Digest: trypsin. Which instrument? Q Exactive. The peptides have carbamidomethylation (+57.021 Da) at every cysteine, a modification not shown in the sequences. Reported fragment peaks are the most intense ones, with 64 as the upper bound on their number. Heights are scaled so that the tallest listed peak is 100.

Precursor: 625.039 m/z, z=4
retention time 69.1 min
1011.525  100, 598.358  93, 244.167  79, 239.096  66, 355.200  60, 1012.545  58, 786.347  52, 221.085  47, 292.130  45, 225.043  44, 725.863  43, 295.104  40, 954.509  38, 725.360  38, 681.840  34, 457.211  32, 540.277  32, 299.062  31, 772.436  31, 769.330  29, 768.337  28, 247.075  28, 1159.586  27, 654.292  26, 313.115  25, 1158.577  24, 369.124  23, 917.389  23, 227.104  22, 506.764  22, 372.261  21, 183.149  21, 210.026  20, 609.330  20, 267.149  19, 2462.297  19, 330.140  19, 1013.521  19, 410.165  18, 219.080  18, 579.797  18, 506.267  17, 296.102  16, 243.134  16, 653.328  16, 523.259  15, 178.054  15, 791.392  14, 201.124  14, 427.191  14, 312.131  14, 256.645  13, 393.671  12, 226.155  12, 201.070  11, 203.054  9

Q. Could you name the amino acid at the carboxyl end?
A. Residue: lysine (K).

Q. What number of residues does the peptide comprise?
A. Peptide length = 24 residues.

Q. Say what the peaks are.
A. 244.167: y2 +PK, 372.261: y3 +K, 598.358: y5 +PE, 954.509: y10, 1011.525: y11 +G, 506.267: y11(2+), 1158.577: y12 +F, 579.797: y12(2+), 653.328: y13(2+) +F, 681.840: y14(2+) +G, 725.360: y15(2+) +S, 330.140: b3 +QSN, 427.191: b4 +P, 540.277: b5 +L, 786.347: b7 +MD, 917.389: b8 +M, 226.155: y2-H2O, 355.200: y6-NH3(2+), 312.131: b3-H2O, 313.115: b3-NH3, 410.165: b4-NH3, 523.259: b5-NH3, 654.292: b6-NH3, 768.337: b7-H2O, 769.330: b7-NH3, 201.070: internal MS-H2O, 219.080: internal MS, 227.104: internal PE, 247.075: internal MD, 292.130: internal SGF, 457.211: internal PLMD, 725.863: y15(2+) iso1, 1159.586: y12 iso1

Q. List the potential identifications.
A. QSNPLMDMMSGFFGGGGGQPEKPK (0.99)